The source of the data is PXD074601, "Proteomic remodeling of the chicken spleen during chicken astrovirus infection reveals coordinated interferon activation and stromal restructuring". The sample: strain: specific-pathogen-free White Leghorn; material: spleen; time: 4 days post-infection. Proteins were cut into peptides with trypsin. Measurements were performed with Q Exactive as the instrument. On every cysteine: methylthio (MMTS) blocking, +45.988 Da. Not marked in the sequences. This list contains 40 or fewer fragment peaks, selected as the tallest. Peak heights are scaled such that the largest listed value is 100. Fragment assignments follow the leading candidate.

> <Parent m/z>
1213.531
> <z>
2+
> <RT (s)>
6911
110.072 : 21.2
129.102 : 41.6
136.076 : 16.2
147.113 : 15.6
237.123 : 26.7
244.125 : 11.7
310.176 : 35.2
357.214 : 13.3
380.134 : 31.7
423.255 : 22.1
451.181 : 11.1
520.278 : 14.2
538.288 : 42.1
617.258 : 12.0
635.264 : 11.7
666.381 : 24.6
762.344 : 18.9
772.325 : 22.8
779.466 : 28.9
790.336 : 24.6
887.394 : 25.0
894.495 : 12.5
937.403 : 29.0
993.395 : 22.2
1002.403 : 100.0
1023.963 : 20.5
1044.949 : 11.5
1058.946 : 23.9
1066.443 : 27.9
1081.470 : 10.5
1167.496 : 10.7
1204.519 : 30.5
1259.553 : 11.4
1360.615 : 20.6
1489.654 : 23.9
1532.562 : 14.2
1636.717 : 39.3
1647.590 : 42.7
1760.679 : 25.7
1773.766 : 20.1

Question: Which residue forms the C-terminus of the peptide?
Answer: The residue is lysine (K).

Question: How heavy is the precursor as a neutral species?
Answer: With 1.00728 as the proton mass, (m/z − 1.00728) × 2 = 2425.047 Da.

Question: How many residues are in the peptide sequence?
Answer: Length: 20 residues.

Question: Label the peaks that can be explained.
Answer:
ion	m/z
y1	147.113
y2	310.176
y3	423.255
y4	538.288
y5	666.381
y6	779.466
y7	894.495
y10	1259.553
y11	1360.615
y12	1489.654
y13	1636.717
y14	1773.766
y14++	887.394
y17++	1023.963
y18++	1081.470
b4	451.181
b7	790.336
b8	937.403
b9	1066.443
b10	1167.496
b13	1532.562
b14	1647.590
b15	1760.679
b17++	1002.403
b18++	1058.946
y1-H2O	129.102
y4-H2O	520.278
b6-H2O	635.264
b7-H2O	772.325
b17-H2O++	993.395
a2	237.123
a7	762.344
p-H2O++	1204.519
DIK internal	357.214
imm H	110.072
imm Y	136.076

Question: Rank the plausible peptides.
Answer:
1. TYDATTHFETTCDDIKDIYK - very strong